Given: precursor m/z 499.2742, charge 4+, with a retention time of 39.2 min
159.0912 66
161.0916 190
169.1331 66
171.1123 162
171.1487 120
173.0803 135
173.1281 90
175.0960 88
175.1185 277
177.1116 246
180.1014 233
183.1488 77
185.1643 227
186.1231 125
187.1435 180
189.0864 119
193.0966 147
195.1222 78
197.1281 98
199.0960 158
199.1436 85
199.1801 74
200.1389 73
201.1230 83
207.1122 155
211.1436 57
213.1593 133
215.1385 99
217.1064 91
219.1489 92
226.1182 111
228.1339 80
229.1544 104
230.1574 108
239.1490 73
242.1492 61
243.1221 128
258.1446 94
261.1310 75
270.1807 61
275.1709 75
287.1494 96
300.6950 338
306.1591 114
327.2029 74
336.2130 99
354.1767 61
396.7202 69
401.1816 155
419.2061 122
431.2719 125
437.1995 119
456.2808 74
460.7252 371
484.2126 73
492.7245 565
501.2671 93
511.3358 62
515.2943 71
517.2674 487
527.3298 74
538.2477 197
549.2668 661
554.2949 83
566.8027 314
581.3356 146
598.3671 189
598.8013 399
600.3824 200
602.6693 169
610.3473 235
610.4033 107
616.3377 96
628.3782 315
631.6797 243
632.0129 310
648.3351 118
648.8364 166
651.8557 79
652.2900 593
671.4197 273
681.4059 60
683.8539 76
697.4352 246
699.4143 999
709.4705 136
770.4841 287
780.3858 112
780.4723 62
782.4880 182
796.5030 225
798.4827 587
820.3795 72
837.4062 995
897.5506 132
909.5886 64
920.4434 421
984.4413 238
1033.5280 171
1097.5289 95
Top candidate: TSLRGLAVVLM[Oxidation]GKNTMMR 99%
Modified residues: oxidation on M11
Molecular formula: C83H152N26O24S3
Calculated mass: 1993.0635 Da
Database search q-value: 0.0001
Source protein: Large ribosomal subunit protein uL10 (RpLP0, P19889)
Organism: Drosophila melanogaster
Observed mass: 1993.068 Da
Annotated peaks:
a2 161.0916
int(GL) 171.1123
int(VV-CO) 171.1487
int(SL-CO) 173.1281
y1 175.1185
int(VL-CO) 185.1643
int(GK) 186.1231
b2 189.0864
int(VV) 199.1436
int(SL) 201.1230
int(VL) 213.1593
int(GLA) 242.1492
int(AVV) 270.1807
y2 306.1591
y7^2 419.2061
y3 437.1995
y8-CH4SO^2 460.7252
y8-NH3^2 484.2126
y8^2 492.7245
b5 515.2943
y9-CH4SO^2 517.2674
y4 538.2477
y9^2 549.2668
y10-CH4SO^2 566.8027
y10^2 598.8013
a6 600.3824
y16^3 602.6693
y11-CH4SO^2 616.3377
b6 628.3782
y17^3 631.6797
y17^3 isotope 632.0129
y11^2 648.3351
y11^2 isotope 648.8364
y12-CH4SO^2 651.8557
y5 652.2900
a7 671.4197
b7-H2O 681.4059
y12^2 683.8539
b7 699.4143
a8 770.4841
y6 780.3858
b8-H2O 780.4723
b8 798.4827
y7-NH3 820.3795
y7 837.4062
b9 897.5506
y8-CH4SO 920.4434
y8 984.4413
y9-CH4SO 1033.5280
y9 1097.5289

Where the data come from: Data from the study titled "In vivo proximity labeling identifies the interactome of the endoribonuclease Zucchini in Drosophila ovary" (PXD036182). The sample originates from Drosophila melanogaster. The sample: material: ovary; genotype: transgenic Zucchini-TurboID; treatment: bait: Zucchini-TurboID; extract: streptavidin-enriched biotinylated peptides. The sample was digested using trypsin. The instrument in this experiment was Orbitrap Eclipse; ions were fragmented by HCD.